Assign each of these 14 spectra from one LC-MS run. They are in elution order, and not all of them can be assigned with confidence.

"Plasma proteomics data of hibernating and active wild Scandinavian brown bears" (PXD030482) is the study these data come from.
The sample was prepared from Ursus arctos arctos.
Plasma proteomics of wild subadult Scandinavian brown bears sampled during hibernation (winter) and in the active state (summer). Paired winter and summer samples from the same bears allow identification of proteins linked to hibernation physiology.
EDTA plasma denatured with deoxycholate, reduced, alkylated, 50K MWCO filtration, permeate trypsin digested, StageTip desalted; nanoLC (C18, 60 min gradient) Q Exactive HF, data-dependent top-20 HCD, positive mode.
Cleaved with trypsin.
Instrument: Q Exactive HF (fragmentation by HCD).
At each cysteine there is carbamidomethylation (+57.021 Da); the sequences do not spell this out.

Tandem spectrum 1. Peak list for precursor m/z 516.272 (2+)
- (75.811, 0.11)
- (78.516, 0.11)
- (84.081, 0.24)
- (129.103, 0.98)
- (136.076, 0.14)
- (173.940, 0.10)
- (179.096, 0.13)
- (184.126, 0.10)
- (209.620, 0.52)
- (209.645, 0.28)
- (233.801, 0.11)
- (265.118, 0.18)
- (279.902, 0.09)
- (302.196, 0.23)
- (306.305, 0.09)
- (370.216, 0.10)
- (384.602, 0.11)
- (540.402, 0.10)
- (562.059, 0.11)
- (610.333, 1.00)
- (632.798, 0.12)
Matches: {"KEYYSKGR isolated at M+1": "50%"}
Peak annotations: 610.333 is y5 | 84.081 is immonium K-NH3 | 136.076 is immonium Y

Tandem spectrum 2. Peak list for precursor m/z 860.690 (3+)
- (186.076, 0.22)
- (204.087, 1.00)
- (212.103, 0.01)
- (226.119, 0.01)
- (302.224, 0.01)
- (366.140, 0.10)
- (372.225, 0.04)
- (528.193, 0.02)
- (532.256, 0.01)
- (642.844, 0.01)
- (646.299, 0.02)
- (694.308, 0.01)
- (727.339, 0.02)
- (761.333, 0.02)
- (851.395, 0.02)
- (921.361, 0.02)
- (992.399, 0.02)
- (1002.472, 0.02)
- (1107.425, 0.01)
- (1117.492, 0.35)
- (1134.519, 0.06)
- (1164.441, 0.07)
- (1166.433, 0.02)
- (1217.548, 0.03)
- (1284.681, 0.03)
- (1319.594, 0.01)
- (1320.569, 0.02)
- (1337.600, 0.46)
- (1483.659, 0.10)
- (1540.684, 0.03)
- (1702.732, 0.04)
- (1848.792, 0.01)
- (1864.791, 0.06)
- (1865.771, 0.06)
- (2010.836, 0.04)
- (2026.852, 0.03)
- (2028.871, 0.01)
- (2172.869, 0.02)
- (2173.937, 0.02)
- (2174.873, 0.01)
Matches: {"VPNSDQKDSDGDGVGDACDNCPQK isolated at M+2": "90%"}
Peak annotations: 372.225 is y3 | 532.256 is y4 | 646.299 is y5 | 761.333 is y6 | 921.361 is y7 | 992.399 is y8 | 1107.425 is y9 | 1164.441 is y10

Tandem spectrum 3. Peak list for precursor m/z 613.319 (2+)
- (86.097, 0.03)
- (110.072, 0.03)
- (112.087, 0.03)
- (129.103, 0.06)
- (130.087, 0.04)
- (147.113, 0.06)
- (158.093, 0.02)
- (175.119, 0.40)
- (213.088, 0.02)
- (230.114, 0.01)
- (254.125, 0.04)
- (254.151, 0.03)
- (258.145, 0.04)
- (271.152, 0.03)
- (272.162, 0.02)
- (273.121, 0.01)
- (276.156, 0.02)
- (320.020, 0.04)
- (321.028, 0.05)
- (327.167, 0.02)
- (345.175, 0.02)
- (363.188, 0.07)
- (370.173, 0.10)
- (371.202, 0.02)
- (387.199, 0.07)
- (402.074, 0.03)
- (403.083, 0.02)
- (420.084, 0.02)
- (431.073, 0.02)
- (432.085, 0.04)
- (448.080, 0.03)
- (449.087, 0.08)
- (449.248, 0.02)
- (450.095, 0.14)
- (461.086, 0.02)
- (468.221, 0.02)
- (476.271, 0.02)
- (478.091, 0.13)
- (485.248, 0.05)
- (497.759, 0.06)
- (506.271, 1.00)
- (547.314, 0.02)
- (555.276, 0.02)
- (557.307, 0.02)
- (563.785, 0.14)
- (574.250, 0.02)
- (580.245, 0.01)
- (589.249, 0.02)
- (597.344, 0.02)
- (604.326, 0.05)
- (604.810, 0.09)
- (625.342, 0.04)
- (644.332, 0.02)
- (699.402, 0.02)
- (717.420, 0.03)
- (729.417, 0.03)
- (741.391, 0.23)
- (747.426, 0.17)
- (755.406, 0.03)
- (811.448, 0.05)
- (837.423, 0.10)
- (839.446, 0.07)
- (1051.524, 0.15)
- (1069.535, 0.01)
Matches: {"VN[Deamidated]NRPSGIPDR": "90%"}
Peak annotations: 175.119 is y1 | 387.199 is y3 | 557.307 is y5 | 644.332 is y6 | 741.391 is y7 | 371.202 is y7²⁺ | 449.248 is y8²⁺ | 506.271 is y9²⁺ | 563.785 is y10²⁺ | 485.248 is b4 | 839.446 is b8 | 1051.524 is b10 | 158.093 is y1-NH3 | 273.121 is y2-NH3 | 370.173 is y3-NH3 | 497.759 is y9-NH3²⁺ | 555.276 is y10-NH3²⁺ | 468.221 is b4-NH3 | 811.448 is a8 | 604.810 is precursor-NH3²⁺ | 213.088 is int. PD | 258.145 is int. SGI | 271.152 is int. NR | 86.097 is immonium L/I | 112.087 is immonium R-NH3

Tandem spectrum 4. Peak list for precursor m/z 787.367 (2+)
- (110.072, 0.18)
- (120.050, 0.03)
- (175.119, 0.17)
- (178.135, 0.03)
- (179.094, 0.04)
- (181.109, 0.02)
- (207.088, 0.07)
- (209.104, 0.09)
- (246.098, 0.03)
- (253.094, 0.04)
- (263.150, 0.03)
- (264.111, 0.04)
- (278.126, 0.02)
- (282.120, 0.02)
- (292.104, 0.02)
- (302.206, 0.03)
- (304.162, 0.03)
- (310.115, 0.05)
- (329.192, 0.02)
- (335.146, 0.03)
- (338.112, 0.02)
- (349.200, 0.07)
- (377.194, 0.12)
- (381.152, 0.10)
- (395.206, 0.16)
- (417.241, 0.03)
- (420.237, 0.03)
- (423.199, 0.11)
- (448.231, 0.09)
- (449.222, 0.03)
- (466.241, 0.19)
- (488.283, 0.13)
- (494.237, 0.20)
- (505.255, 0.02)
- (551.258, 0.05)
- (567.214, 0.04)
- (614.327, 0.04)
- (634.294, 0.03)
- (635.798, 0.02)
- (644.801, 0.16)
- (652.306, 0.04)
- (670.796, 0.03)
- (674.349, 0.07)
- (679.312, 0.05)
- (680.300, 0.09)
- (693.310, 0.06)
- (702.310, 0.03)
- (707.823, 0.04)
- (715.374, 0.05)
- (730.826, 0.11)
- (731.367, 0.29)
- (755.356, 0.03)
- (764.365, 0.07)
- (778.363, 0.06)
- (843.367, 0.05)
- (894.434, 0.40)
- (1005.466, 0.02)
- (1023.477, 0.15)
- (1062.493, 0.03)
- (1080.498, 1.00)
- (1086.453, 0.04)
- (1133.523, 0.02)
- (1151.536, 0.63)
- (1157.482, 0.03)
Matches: {"IGS[Formyl]HAGEYGGEALER": "90%"}
Peak annotations: 175.119 is y1 | 304.162 is y2 | 488.283 is y4 | 674.349 is y6 | 731.367 is y7 | 894.434 is y8 | 1023.477 is y9 | 1080.498 is y10 | 1151.536 is y11 | 644.801 is y12²⁺ | 702.310 is y13²⁺ | 730.826 is y14²⁺ | 423.199 is b4 | 494.237 is b5 | 551.258 is b6 | 680.300 is b7 | 843.367 is b8 | 1086.453 is b11 | 1157.482 is b12 | 1005.466 is y9-H2O | 1062.493 is y10-H2O | 1133.523 is y11-H2O | 693.310 is y13-H2O²⁺ | 395.206 is a4 | 466.241 is a5 | 652.306 is a7 | 778.363 is precursor-H2O²⁺ | 181.109 is int. HA-CO | 209.104 is int. HA | 253.094 is int. S[Formyl]H | 292.104 is int. GS[Formyl]H-H2O | 310.115 is int. GS[Formyl]H | 381.152 is int. GS[Formyl]HA | 110.072 is immonium H

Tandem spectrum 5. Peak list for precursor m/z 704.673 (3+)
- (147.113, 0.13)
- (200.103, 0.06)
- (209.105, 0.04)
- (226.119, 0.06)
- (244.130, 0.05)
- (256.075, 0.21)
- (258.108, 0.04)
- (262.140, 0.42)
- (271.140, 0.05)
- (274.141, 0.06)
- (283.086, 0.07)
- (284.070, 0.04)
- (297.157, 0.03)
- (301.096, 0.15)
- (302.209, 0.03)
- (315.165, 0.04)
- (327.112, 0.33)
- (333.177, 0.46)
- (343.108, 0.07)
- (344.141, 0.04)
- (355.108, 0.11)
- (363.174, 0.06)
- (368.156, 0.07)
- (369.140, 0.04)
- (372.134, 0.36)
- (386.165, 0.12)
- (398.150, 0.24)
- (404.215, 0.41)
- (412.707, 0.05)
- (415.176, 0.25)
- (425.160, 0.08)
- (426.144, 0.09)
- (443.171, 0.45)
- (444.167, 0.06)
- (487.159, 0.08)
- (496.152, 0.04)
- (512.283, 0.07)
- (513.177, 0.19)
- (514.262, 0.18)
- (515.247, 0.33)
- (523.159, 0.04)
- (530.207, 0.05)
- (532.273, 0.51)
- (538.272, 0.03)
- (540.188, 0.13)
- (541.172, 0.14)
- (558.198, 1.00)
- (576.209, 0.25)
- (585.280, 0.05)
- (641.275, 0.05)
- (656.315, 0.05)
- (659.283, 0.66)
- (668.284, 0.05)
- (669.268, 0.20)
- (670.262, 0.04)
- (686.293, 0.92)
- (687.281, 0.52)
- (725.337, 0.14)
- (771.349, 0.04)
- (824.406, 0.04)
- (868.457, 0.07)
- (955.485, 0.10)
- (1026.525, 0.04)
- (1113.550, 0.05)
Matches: {"HAFTGAASVES[Formyl]ASGEAVHVEK": "20%", "HAFTGAAS[Formyl]VESASGEAVHVEK": "10%"}
Peak annotations, taking the likeliest candidate: 147.113 is y1 | 512.283 is y4 | 868.457 is y8 | 955.485 is y9 | 1026.525 is y10 | 209.105 is b2 | 585.280 is b6 | 656.315 is b7 | 725.337 is b8-H2O | 363.174 is b8-H2O²⁺ | 824.406 is b9-H2O | 412.707 is b9-H2O²⁺

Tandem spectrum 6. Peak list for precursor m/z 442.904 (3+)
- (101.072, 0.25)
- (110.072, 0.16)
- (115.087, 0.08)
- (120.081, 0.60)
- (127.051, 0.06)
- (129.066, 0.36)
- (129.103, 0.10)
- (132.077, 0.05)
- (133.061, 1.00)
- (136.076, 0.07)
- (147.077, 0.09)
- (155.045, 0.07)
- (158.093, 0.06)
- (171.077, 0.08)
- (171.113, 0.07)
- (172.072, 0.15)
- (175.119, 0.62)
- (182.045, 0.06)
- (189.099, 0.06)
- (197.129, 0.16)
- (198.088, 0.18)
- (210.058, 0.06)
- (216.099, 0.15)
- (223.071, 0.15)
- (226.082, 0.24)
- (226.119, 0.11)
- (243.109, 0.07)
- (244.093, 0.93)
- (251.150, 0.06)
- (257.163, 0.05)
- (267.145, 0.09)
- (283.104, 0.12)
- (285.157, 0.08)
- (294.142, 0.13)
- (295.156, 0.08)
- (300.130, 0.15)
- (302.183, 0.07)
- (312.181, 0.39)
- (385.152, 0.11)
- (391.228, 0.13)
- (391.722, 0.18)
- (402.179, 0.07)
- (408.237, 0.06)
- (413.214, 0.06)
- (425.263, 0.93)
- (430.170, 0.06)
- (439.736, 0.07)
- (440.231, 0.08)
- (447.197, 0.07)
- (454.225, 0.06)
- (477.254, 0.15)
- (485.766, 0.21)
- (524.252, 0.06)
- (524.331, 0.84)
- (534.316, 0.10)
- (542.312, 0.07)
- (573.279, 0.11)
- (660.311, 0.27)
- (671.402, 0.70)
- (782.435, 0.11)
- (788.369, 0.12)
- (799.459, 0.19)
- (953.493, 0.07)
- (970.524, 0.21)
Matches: {"N[Deamidated]QIGNQFVLHR": "75%", "NQ[Deamidated]IGNQFVLHR": "20%"}
Peak annotations, taking the likeliest candidate: 175.119 is y1 | 312.181 is y2 | 425.263 is y3 | 524.331 is y4 | 671.402 is y5 | 799.459 is y6 | 970.524 is y8 | 485.766 is y8²⁺ | 542.312 is y9²⁺ | 244.093 is b2 | 158.093 is y1-NH3 | 408.237 is y3-NH3 | 782.435 is y6-NH3 | 391.722 is y6-NH3²⁺ | 953.493 is y8-NH3 | 477.254 is y8-NH3²⁺ | 226.082 is b2-H2O | 216.099 is a2 | 171.113 is int. IG | 172.072 is int. GN | 243.109 is int. NQ | 251.150 is int. LH | 285.157 is int. IGN | 300.130 is int. GNQ | 413.214 is int. QIGN | 447.197 is int. GNQF | 101.072 is immonium Q | 110.072 is immonium H | 120.081 is immonium F

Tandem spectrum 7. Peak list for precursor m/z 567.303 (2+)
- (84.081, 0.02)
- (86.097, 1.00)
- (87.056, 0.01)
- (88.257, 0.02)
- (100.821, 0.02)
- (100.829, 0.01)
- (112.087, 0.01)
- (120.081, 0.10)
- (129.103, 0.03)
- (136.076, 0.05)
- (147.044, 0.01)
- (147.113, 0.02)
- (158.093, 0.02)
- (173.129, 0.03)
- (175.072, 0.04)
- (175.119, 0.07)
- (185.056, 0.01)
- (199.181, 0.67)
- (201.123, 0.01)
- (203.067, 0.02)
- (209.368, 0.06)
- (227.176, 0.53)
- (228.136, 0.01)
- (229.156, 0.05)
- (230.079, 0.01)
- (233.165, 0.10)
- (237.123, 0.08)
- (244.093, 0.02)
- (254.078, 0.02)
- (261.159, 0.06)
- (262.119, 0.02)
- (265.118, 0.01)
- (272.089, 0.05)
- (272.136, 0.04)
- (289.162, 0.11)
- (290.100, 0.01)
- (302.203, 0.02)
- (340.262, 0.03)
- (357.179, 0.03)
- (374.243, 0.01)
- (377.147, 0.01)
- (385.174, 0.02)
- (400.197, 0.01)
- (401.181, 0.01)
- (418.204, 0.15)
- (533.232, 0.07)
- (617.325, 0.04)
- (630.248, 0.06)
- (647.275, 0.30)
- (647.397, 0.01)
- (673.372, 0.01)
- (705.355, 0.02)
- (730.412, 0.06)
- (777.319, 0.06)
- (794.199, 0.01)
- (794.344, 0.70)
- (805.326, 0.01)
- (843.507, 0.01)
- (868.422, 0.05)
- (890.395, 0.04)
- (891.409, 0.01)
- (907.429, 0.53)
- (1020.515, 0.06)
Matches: {"DSSLLNELNK isolated at M+1": "80%"}
Peak annotations: 147.113 is y1 | 261.159 is y2 | 374.243 is y3 | 617.325 is y5 | 730.412 is y6 | 843.507 is y7 | 203.067 is b2 | 290.100 is b3 | 129.103 is y1-H2O | 185.056 is b2-H2O | 272.089 is b3-H2O | 385.174 is b4-H2O | 175.072 is a2 | 357.179 is int. LNE | 84.081 is immonium K-NH3 | 86.097 is immonium L/I | 87.056 is immonium N

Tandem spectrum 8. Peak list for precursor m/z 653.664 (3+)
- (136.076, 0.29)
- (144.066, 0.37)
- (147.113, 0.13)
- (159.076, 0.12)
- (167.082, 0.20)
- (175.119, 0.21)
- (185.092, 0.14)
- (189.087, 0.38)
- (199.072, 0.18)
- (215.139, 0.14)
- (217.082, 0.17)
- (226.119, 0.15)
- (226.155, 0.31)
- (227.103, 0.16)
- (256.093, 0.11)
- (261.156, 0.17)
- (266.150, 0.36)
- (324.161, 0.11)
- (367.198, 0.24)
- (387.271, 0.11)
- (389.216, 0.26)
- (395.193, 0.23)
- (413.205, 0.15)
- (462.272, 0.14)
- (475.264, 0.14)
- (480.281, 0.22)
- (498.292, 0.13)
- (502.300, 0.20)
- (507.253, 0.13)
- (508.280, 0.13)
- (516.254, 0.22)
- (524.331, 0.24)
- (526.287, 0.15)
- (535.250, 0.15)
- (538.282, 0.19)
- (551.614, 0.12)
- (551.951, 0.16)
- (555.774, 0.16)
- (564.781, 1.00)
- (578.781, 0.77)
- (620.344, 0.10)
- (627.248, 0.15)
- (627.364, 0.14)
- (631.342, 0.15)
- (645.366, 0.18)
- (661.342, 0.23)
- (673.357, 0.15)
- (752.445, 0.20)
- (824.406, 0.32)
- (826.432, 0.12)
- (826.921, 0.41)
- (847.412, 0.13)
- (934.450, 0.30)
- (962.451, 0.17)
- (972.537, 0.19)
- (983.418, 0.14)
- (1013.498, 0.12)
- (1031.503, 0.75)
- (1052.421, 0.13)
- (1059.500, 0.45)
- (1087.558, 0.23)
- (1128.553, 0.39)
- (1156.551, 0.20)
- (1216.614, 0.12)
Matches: {"VGMWPLFPPSSEELGANK": "99%"}
Peak annotations: 147.113 is y1 | 261.156 is y2 | 389.216 is y4 | 502.300 is y5 | 631.342 is y6 | 847.412 is y8 | 934.450 is y9 | 1031.503 is y10 | 516.254 is y10²⁺ | 1128.553 is y11 | 564.781 is y11²⁺ | 1013.498 is y10-H2O | 507.253 is y10-H2O²⁺ | 555.774 is y11-H2O²⁺

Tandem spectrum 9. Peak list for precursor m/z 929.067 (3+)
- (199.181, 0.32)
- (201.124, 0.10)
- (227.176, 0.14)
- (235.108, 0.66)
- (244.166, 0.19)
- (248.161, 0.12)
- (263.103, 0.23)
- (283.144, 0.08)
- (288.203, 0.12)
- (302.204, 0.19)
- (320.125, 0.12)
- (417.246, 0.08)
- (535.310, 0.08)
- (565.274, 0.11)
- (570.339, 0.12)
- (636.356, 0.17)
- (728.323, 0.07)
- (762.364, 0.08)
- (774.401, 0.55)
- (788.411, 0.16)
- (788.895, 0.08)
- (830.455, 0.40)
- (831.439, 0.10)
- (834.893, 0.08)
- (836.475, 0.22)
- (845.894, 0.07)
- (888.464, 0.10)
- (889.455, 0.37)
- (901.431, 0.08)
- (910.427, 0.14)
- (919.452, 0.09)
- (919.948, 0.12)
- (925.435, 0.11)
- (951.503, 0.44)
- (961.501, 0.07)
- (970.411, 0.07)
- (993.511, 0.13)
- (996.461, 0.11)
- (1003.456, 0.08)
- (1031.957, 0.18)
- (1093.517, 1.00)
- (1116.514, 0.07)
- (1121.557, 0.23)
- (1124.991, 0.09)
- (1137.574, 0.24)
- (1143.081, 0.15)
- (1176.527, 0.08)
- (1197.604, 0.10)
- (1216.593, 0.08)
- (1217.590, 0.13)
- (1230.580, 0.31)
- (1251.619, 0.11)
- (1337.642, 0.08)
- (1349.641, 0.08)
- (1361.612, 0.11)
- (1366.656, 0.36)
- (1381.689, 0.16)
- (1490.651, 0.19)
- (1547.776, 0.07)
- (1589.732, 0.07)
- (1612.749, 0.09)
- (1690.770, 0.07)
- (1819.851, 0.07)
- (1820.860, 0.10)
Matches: {"DFGDTGEGWETVEMHPAYTEDELR isolated at M+1": "99%"}
Peak annotations: 288.203 is y2 | 417.246 is y3 | 762.364 is y6 | 925.435 is y7 | 996.461 is y8 | 1093.517 is y9 | 1230.580 is y10 | 1361.612 is y11 | 1490.651 is y12 | 1589.732 is y13 | 1690.770 is y14 | 845.894 is y14²⁺ | 1819.851 is y15 | 910.427 is y15²⁺ | 1003.456 is y16²⁺ | 1031.957 is y17²⁺ | 1124.991 is y19²⁺ | 263.103 is b2 | 320.125 is b3 | 235.108 is a2 | 1820.860 is y15+i

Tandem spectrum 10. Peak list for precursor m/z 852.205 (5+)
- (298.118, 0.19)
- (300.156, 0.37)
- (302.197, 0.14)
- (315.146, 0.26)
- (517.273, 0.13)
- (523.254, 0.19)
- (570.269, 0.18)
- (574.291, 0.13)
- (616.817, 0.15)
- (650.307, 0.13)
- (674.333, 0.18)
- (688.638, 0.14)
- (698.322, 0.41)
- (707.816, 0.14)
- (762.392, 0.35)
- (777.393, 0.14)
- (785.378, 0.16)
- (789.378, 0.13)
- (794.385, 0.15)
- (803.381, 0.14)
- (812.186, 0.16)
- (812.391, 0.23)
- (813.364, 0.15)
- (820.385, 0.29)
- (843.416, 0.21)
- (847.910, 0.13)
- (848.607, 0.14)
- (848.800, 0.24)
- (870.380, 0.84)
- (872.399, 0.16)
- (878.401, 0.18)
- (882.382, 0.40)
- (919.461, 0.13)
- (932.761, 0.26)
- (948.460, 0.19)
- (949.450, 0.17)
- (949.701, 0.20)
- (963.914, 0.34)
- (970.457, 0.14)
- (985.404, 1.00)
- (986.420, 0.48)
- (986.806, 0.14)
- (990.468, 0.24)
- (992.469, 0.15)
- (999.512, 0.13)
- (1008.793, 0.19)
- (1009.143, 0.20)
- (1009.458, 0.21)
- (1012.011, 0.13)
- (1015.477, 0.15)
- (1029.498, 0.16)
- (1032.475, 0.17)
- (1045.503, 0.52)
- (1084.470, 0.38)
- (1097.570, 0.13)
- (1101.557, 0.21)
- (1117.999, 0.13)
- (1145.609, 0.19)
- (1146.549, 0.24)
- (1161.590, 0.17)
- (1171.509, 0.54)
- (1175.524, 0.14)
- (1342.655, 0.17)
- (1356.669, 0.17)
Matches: unknown

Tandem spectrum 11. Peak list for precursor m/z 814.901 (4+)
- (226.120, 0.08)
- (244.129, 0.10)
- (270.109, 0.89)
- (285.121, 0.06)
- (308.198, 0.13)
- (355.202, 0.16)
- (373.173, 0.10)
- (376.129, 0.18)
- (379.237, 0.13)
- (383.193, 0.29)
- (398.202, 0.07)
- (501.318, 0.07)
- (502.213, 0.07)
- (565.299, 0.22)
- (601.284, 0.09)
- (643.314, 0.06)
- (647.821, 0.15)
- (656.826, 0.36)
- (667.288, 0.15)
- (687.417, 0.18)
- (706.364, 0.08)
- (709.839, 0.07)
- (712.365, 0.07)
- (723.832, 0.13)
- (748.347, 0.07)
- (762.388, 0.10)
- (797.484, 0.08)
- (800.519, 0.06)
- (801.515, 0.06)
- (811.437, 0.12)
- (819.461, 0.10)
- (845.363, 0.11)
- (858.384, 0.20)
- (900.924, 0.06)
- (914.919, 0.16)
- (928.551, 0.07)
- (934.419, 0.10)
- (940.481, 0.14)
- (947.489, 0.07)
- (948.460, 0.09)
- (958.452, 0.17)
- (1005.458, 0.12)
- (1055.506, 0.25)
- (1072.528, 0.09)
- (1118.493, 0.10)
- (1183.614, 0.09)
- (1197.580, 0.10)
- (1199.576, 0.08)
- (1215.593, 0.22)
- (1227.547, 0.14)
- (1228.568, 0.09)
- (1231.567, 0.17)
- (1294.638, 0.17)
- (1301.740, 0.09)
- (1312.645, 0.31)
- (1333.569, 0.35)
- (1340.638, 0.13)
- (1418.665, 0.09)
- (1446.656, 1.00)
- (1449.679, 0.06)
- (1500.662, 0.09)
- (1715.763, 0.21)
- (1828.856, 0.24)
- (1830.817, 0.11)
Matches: {"LCGENDRLNHTYNQLVKETEVLQ[Deamidated]TDHK isolated at M+1": "15%", "LCGENDRLNHTYNQLVKETEVLQTDHK isolated at M+2": "10%"}
Peak annotations, taking the likeliest candidate: 845.363 is b7 | 958.452 is b8 | 1715.763 is b14 | 858.384 is b14²⁺ | 1828.856 is b15 | 914.919 is b15²⁺ | 643.314 is b16³⁺ | 1199.576 is b20-NH3²⁺

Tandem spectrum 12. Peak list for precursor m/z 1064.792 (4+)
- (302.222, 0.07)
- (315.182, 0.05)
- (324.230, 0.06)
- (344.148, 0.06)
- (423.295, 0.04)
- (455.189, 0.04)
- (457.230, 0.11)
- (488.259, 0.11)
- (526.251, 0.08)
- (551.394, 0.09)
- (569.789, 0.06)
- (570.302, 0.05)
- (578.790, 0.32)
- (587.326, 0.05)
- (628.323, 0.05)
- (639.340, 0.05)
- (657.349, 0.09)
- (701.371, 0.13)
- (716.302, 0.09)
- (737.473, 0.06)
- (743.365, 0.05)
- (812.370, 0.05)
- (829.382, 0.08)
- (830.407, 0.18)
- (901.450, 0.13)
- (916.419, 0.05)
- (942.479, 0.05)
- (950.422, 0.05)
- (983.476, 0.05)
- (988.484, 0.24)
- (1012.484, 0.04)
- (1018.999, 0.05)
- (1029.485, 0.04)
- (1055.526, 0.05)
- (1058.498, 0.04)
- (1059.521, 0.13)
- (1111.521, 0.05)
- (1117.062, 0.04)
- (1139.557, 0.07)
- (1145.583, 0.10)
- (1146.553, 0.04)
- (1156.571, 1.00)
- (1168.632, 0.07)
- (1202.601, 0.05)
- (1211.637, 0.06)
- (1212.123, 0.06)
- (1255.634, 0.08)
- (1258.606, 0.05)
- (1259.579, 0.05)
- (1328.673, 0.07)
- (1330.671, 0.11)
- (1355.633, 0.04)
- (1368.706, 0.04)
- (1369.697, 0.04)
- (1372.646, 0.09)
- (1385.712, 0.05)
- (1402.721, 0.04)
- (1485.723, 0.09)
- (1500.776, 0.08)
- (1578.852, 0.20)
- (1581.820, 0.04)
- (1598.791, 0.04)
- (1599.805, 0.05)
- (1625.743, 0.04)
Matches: {"ILDDLSPNDQFNLISFSGDAAQWKPLLVPASAENVNQAR isolated at M+2": "50%", "ILDDLSPNDQFNLISFSGDAAQ[Deamidated]WKPLLVPASAENVNQAR isolated at M+1": "45%"}
Peak annotations, taking the likeliest candidate: 488.259 is y4 | 587.326 is y5 | 701.371 is y6 | 830.407 is y7 | 901.450 is y8 | 988.484 is y9 | 1059.521 is y10 | 1156.571 is y11 | 578.790 is y11²⁺ | 1255.634 is y12 | 628.323 is y12²⁺ | 1368.706 is y13 | 1578.852 is y15 | 1211.637 is y23²⁺ | 1328.673 is y25²⁺ | 457.230 is b4 | 657.349 is b6 | 983.476 is b9 | 1111.521 is b10 | 1258.606 is b11 | 1372.646 is b12 | 1485.723 is b13 | 1598.791 is b14 | 570.302 is y5-NH3 | 1139.557 is y11-NH3 | 569.789 is y11-H2O²⁺ | 1202.601 is y23-H2O²⁺ | 639.340 is b6-H2O | 1355.633 is b12-NH3 | 315.182 is int. WK | 324.230 is int. PLL | 344.148 is int. LDD | 423.295 is int. PLLV | 455.189 is int. PNDQ | 716.302 is int. PNDQFN | 1599.805 is b14+i

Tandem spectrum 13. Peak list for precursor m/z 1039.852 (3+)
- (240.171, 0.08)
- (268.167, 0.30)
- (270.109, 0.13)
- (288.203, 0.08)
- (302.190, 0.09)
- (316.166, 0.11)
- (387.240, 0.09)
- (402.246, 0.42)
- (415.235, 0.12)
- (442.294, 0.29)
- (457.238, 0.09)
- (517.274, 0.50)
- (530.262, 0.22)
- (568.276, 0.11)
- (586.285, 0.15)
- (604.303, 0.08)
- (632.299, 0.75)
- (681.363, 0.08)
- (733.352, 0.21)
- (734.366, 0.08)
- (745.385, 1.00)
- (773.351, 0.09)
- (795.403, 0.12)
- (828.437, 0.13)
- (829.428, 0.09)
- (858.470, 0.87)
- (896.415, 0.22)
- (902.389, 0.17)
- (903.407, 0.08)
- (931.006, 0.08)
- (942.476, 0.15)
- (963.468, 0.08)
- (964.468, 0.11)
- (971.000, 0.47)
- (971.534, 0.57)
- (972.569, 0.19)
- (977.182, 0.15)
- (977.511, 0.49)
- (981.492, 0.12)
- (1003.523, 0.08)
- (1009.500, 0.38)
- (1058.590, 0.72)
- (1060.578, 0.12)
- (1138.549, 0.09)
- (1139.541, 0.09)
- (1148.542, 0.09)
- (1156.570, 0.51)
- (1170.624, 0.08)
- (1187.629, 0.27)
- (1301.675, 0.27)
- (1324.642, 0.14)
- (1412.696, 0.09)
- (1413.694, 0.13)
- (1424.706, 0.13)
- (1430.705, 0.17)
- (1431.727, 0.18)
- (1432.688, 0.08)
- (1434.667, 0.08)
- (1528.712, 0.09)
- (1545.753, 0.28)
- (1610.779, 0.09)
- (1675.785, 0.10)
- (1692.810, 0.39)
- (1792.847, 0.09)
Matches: {"DVNKEFYLFPAVFDENESLLLDDNIR isolated at M+2": "99%"}
Peak annotations: 288.203 is y2 | 402.246 is y3 | 517.274 is y4 | 632.299 is y5 | 745.385 is y6 | 858.470 is y7 | 1058.590 is y9 | 1187.629 is y10 | 1301.675 is y11 | 1430.705 is y12 | 1545.753 is y13 | 1692.810 is y14 | 457.238 is b4 | 586.285 is b5 | 733.352 is b6 | 896.415 is b7 | 1009.500 is b8 | 1156.570 is b9 | 1412.696 is y12-H2O | 1413.694 is y12-NH3 | 1528.712 is y13-NH3 | 1675.785 is y14-NH3 | 568.276 is b5-H2O | 1138.549 is b9-H2O | 1139.541 is b9-NH3 | 268.167 is int. PAV | 316.166 is int. FPA | 415.235 is int. FPAV | 530.262 is int. PAVFD

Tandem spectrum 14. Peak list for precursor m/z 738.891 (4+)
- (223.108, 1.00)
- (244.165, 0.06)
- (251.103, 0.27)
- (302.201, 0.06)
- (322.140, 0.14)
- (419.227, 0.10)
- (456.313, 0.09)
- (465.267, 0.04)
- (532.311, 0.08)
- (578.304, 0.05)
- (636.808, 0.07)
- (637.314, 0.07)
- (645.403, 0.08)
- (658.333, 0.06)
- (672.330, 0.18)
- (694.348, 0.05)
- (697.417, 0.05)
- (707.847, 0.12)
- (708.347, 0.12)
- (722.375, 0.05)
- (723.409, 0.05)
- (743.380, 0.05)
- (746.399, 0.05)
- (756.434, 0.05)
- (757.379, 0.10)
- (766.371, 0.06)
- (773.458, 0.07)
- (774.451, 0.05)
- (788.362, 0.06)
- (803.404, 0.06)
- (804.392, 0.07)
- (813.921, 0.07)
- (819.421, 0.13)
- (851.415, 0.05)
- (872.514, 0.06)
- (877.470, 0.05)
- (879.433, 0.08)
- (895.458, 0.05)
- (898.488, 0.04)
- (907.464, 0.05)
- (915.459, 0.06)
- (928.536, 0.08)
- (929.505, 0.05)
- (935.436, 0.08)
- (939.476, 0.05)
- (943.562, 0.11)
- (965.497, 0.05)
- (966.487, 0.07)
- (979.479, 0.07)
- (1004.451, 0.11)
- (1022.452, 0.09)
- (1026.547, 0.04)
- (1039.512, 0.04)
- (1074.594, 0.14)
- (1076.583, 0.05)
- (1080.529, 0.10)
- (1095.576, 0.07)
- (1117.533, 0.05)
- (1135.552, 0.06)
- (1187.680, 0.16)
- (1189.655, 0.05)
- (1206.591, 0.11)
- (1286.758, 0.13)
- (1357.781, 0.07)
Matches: {"SYAAGIQAHGGTDINHAVLMAVQLLNSAK isolated at M+2": "85%"}
Peak annotations: 419.227 is y4 | 532.311 is y5 | 645.403 is y6 | 773.458 is y7 | 872.514 is y8 | 943.562 is y9 | 1074.594 is y10 | 1187.680 is y11 | 1286.758 is y12 | 1357.781 is y13 | 1026.547 is y20²⁺ | 251.103 is b2 | 322.140 is b3 | 756.434 is y7-NH3 | 788.362 is b16-H2O²⁺ | 1080.529 is b22-H2O²⁺ | 223.108 is a2